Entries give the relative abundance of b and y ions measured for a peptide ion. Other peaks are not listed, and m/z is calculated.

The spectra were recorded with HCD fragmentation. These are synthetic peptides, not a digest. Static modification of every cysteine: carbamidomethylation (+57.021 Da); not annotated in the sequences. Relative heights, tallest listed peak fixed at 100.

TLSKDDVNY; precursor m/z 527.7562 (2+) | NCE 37
182.081 100 y1
215.139 57 b2
296.124 31 y2
302.171 8 b3
330.664 4 b6(2+)
395.193 3 y3
510.219 9 y4
660.320 80 b6
753.341 4 y6
759.388 27 b7
840.373 34 y7
873.431 10 b8
953.457 2 y8

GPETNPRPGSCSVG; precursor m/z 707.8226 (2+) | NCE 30
155.081 22 b2
175.108 7 y2
262.140 2 y3
284.124 26 b3
385.172 13 b4
422.170 2 y4
458.719 1 y9(2+)
499.215 14 b5
566.264 3 y11(2+)
577.256 7 b11(2+)
596.267 1 b6
620.772 18 b12(2+)
663.277 25 y7
670.307 20 b13(2+)
679.312 8 y13(2+)
752.369 25 b7
819.378 5 y8
916.431 100 y9
993.475 4 b10
1030.474 29 y10
1131.521 28 y11
1153.505 5 b11
1240.537 8 b12
1260.564 10 y12

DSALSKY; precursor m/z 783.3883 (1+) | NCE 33
182.081 3 y1
203.066 10 b2
274.103 100 b3
310.176 76 y2
387.187 42 b4
397.208 73 y3
474.219 28 b5
510.292 16 y4
581.329 9 y5
602.314 6 b6
668.361 9 y6

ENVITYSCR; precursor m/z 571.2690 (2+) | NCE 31
175.119 4 y1
244.093 41 b2
335.150 3 y2
343.161 22 b3
422.182 15 y3
456.245 1 b4
585.245 30 y4
686.293 100 y5
799.377 60 y6
898.445 16 y7

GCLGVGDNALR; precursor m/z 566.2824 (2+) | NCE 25
175.119 5 y1
218.059 67 b2
288.203 3 y2
331.143 18 b3
359.240 2 y3
372.704 3 y7(2+)
388.165 17 b4
457.756 24 y9(2+)
473.283 8 y4
487.233 19 b5
537.772 4 y10(2+)
544.255 1 b6
588.310 8 y5
645.331 100 y6
744.400 22 y7
801.421 95 y8
914.505 38 y9

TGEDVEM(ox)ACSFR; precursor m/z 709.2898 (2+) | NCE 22
159.076 13 b2
175.119 12 y1
288.119 25 b3
322.187 9 y2
403.146 37 b4
409.219 29 y3
458.686 2 y7(2+)
502.214 40 b5
508.220 2 y8(2+)
565.734 5 y9(2+)
569.250 31 y4
630.255 20 y10(2+)
631.257 16 b6
640.287 38 y5
658.766 11 y11(2+)
778.292 9 b7
787.323 40 y6
849.329 10 b8
916.365 100 y7
1009.360 10 b9
1015.434 22 y8
1096.392 3 b10
1130.460 29 y9
1243.461 3 b11
1259.503 3 y10

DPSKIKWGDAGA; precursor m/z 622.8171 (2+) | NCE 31
147.076 8 y2
213.087 17 b2
218.114 8 y3
300.119 9 b3
390.162 4 y5
428.214 10 b4
473.261 4 y9(2+)
514.264 10 b9(2+)
516.777 9 y10(2+)
541.298 11 b5
549.783 11 b10(2+)
565.304 100 y11(2+)
576.241 11 y6
578.293 5 b11(2+)
704.336 21 y7
817.420 23 y8
945.515 9 y9
1027.521 6 b9
1032.547 12 y10

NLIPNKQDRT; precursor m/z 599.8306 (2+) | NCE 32
228.134 35 b2
276.167 5 y2
341.218 13 b3
381.199 1 y6(2+)
429.725 23 y7(2+)
486.267 9 y8(2+)
519.252 3 y4
647.347 3 y5
761.390 4 y6
858.443 100 y7
971.527 9 y8

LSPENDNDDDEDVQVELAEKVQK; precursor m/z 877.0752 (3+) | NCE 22
201.123 40 b2
702.414 20 y6
872.934 20 y15(2+)
930.447 20 y16(2+)
944.541 40 y8
987.469 40 y17(2+)
1043.609 20 y9
1044.982 40 y18(2+)
1102.004 100 y19(2+)
1166.525 20 y20(2+)
1215.051 100 y21(2+)